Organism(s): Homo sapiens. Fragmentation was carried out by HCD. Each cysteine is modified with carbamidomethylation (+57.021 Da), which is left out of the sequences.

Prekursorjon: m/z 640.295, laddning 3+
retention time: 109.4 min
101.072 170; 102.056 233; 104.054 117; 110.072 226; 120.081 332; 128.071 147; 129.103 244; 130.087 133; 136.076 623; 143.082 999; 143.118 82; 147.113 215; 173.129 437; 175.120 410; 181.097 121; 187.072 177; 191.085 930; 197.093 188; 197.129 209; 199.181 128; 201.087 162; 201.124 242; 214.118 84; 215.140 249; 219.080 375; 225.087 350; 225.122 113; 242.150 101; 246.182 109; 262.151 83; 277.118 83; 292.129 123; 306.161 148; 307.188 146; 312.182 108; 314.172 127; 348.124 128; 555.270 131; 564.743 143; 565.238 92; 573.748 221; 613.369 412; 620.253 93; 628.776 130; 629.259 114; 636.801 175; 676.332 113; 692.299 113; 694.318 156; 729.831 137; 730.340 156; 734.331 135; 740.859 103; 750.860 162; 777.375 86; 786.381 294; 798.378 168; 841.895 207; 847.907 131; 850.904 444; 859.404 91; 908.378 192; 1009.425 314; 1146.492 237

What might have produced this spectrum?
* SMEALLQHTSEQEEMR (firm, 99%)

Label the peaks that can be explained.
y1 = 175.12, y2 = 306.16, y5 = 692.30, y7 = 908.38, y8 = 1009.43, y9 = 1146.49, y9++ = 573.75, y11++ = 694.32, y12++ = 750.86, y13++ = 786.38, y14++ = 850.90, b2 = 219.08, b3 = 348.12, y9-H2O++ = 564.74, y9-NH3++ = 565.24, y10-H2O++ = 628.78, y10-NH3++ = 629.26, y13-H2O++ = 777.38, y14-H2O++ = 841.90, b13-NH3++ = 734.33, a2 = 191.09, int(EAL) = 314.17, immonium Q = 101.07, immonium E = 102.06, immonium M = 104.05, immonium H = 110.07

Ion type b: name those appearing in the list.
b2 and b3.

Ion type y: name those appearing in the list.
y1, y2, y5, y7, y8, y9, y11, y12, y13 and y14.